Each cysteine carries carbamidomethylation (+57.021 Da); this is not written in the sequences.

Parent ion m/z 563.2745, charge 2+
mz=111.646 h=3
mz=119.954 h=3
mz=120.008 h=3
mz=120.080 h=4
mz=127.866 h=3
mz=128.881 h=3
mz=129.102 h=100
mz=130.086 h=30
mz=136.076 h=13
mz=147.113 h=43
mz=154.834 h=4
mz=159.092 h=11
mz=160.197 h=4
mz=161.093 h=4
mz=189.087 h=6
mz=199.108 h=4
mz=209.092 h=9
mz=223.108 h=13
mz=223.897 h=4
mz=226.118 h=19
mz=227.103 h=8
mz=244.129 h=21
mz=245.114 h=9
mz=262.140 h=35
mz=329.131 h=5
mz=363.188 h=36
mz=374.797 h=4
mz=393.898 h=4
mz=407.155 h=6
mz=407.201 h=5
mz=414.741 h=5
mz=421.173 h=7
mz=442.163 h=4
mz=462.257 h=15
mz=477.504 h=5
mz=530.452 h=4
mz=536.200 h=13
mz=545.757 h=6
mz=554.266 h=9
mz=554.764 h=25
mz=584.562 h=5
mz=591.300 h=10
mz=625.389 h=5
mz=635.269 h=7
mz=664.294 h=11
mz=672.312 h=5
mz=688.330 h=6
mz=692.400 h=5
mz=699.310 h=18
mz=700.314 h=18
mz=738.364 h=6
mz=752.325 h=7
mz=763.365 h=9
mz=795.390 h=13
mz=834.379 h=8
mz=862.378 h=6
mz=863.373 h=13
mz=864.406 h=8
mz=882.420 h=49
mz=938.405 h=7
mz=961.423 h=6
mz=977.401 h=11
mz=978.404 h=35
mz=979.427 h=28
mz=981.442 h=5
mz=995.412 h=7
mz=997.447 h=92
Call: KDSGFEVTDK - 99%
Precursor mass error: -0.5 ppm
Matched intensity: 66%
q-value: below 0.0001
Protein's organism: Flavobacterium johnsoniae
Measured neutral mass: 1124.534 Da
Order not fixed by the main ion series: none
Ion assignments: {"immonium F": 120.080, "y1-H2O+": 129.102, "y1-NH3+": 130.086, "y1+": 147.113, "b2-H2O+": 226.118, "b2-NH3+": 227.103, "b2+": 244.129, "y2-NH3+": 245.114, "y2+": 262.140, "y3+": 363.188, "int(DSGF)": 407.155, "int(SGFE)": 421.173, "y4+": 462.257, "p-H2O++": 554.266, "p-NH3++": 554.764, "y5+": 591.300, "b6+": 664.294, "y6+": 738.364, "b7+": 763.365, "y7+": 795.390, "b8+": 864.406, "y8+": 882.420, "b9-H2O+": 961.423, "b9+": 979.427, "y9+": 997.447}
Likely also present: SYRYEYDK [z=2] - b3+ 407.201, b5+ 699.310, b6+ 862.378, b7+ 977.401

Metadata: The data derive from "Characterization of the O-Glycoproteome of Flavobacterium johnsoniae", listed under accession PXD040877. The origin of the sample is Flavobacterium johnsoniae UW101. The sample: strain: UW101; extract: SDS-PAGE gel bands, trypsin digest. Digestion of the proteins employed trypsin. Mass spectrometer: Orbitrap Fusion Lumos.